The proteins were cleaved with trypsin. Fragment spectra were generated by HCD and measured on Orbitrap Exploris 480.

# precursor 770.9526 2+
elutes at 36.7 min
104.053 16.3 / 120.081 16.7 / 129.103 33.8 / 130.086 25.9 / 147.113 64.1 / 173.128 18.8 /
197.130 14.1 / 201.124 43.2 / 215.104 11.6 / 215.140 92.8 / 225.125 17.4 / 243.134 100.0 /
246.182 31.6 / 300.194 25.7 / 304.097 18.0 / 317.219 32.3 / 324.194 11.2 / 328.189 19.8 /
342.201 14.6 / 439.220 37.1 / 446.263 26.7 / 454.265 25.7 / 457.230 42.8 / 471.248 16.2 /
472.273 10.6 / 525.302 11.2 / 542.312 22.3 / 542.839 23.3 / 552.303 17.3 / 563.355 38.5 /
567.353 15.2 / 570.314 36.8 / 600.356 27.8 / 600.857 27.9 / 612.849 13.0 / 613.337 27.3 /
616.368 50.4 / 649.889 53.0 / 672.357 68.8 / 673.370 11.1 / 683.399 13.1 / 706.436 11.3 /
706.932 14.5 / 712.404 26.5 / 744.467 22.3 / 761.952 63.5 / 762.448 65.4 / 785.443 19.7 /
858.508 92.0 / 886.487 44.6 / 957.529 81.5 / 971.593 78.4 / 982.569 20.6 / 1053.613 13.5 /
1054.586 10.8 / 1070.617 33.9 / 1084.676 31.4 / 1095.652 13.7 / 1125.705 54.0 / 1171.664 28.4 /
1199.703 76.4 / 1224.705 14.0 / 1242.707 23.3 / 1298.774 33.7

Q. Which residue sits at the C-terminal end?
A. K, lysine.

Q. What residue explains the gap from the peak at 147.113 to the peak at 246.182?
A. Delta = 99.069; match: valine (V) (residue mass 99.068).

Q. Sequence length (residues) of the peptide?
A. Its length is 14 residues.

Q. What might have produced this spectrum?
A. ELVDLINKGIEAVK (almost certain, 99%)

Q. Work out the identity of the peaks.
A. 147.113 (y1), 246.182 (y2), 317.219 (y3), 446.263 (y4), 616.368 (y6), 744.467 (y7), 858.508 (y8), 971.593 (y9), 1084.676 (y10), 542.839 (y10++), 1199.703 (y11), 600.356 (y11++), 1298.774 (y12), 649.889 (y12++), 706.436 (y13++), 243.134 (b2), 342.201 (b3), 457.230 (b4), 570.314 (b5), 683.399 (b6), 982.569 (b9), 1095.652 (b10), 612.849 (b11++), 129.103 (y1-H2O), 130.086 (y1-NH3), 300.194 (y3-NH3), 225.125 (b2-H2O), 324.194 (b3-H2O), 439.220 (b4-H2O), 552.303 (b5-H2O), 454.265 (b8-H2O++), 215.140 (a2), 761.952 (parent-H2O++), 762.448 (parent-NH3++), 215.104 (int. VD), 328.189 (int. LVD), 600.857 (y11++ 13C), 706.932 (y13++ 13C)

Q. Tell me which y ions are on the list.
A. y1, y2, y3, y4, y6, y7, y8, y9, y10, y11, y12 and y13.

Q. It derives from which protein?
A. Amino acid ABC transporter, periplasmic amino acid-binding protein (DVU_1238, Q72CP5, Nitratidesulfovibrio vulgaris), residues 218 to 231.

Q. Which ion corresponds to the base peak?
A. m/z: 243.134 | Ion: b2 | Description: the first 2 residues (EL), charge 1+